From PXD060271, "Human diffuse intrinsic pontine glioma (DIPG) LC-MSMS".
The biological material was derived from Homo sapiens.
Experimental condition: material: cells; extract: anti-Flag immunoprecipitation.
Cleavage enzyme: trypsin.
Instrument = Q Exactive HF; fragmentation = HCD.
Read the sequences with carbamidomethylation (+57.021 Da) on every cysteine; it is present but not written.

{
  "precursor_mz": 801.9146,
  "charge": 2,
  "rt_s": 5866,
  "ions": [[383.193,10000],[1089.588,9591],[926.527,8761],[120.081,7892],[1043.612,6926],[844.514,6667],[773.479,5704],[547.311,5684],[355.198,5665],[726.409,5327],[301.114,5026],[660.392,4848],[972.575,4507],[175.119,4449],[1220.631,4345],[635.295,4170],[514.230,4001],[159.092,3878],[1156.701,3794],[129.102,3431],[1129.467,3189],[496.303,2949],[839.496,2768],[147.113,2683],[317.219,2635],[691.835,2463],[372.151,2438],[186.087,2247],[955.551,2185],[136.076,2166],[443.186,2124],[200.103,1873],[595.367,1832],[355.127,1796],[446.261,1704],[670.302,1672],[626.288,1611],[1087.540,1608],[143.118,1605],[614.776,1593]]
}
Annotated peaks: [(175.119, "y1 +R"), (496.303, "y4 +HAL"), (595.367, "y5 +V"), (726.409, "y6 +M"), (839.496, "y7 +I"), (926.527, "y8 +S"), (1089.588, "y9 +Y"), (1220.631, "y10 +M"), (383.193, "b4"), (514.230, "b5 +M"), (355.198, "a4"), (136.076, "imm Y")]
Peptide: [-18.0106]-ETGLMYSIMVHALR
Confidence: leaning